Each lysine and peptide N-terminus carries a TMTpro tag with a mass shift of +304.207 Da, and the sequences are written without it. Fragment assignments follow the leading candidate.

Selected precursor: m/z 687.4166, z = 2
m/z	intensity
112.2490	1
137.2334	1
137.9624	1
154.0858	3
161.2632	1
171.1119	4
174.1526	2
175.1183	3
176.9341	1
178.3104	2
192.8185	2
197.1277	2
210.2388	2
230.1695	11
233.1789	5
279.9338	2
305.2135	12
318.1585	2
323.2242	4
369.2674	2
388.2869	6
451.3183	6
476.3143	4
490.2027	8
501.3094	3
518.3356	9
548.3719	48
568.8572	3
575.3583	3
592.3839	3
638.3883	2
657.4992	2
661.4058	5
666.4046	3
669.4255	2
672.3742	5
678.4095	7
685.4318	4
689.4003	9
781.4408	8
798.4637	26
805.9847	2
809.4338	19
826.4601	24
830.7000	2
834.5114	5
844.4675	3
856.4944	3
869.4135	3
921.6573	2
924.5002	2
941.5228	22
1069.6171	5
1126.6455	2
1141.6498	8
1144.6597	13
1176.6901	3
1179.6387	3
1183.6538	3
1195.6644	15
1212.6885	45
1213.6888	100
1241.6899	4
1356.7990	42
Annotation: 451.3183: y1 +K, 548.3719: y2 +P, 685.4318: y3 +H, 856.4944: y5 +GN, 518.3356: b2 +GR, 575.3583: b3 +G, 689.4003: b4 +N, 826.4601: b5 +H, 501.3094: b2-NH3, 672.3742: b4-NH3, 809.4338: b5-NH3, 661.4058: a4, 798.4637: a5, 678.4095: parent-H2O++, 305.2135: tag ion
Assignment: GRGNHPK - fairly confident
Chemical formula: C47[13C]14H102N16[15N]4O15
Share of listed intensity explained: 33%
Bonds covered: 5 of 6
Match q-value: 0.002
Protein: DNA topoisomerase 1 (Top1, Q04750)
Protein positions: 365-371
Observed mass: 1372.819 Da
Order not shown by the fragments: G1-R2

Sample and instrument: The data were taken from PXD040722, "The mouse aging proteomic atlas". The sample analysed here came from Mus musculus. The peptides come from proteins digested with trypsin. Acquired on Orbitrap Fusion Lumos.